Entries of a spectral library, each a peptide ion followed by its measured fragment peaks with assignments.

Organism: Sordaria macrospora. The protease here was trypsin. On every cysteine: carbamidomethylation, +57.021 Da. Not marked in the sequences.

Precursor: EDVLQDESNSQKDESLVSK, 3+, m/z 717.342
181.061 : 69
185.165 : 72
199.072 : 104
216.134 : 72 = y2-H2O
217.082 : 119 = a2
227.066 : 269 = b2-H2O
234.145 : 448 = y2
242.150 : 90 = int. LQ
245.077 : 639 = b2
298.139 : 191
326.135 : 178 = b3-H2O
333.214 : 155 = y3
344.145 : 348 = b3
411.224 : 82
439.219 : 74 = b4-H2O
533.331 : 80 = y5
661.836 : 60
662.372 : 104 = y6
725.854 : 84 = y13 2+
726.358 : 196
774.866 : 70
777.400 : 149 = y7
783.870 : 356
838.395 : 84 = y15-H2O 2+
839.386 : 196
847.899 : 270
895.438 : 68
903.944 : 153 = y16 2+
904.442 : 443
905.502 : 117 = y8
953.978 : 75
1121.620 : 54
1234.619 : 52 = y11
1321.642 : 235
1432.665 : 99
1565.733 : 741 = y14
1658.751 : 133
1676.760 : 999 = y15-NH3
1693.788 : 410 = y15
1772.845 : 150
ID confidence: near certain, 99%

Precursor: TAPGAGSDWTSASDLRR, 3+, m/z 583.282
127.087 : 59
129.102 : 64
145.097 : 225 = a2
155.081 : 187 = b2-H2O
170.060 : 34
173.092 : 94 = b2
175.119 : 111 = y1
226.118 : 71 = int. APG
230.129 : 31
258.124 : 32
259.122 : 45
317.174 : 115
444.302 : 199 = y3
485.198 : 69 = int. PGAGSD
525.919 : 62 = y15 3+
526.255 : 512
546.782 : 135
604.296 : 33
647.308 : 35 = y11 2+
647.809 : 55 = y11 2+ M+1
676.323 : 132
710.335 : 49
711.339 : 112 = y13 2+
711.842 : 316
731.351 : 60
732.402 : 38
739.851 : 299 = y14 2+
740.352 : 999
779.872 : 52
781.370 : 82
787.398 : 47 = y7-NH3
788.388 : 67
788.877 : 412
888.441 : 36 = y8-NH3
892.400 : 64
909.429 : 59
980.465 : 82
1091.554 : 312 = y9
1132.437 : 49
1350.634 : 223 = y12
ID confidence: near certain, 99%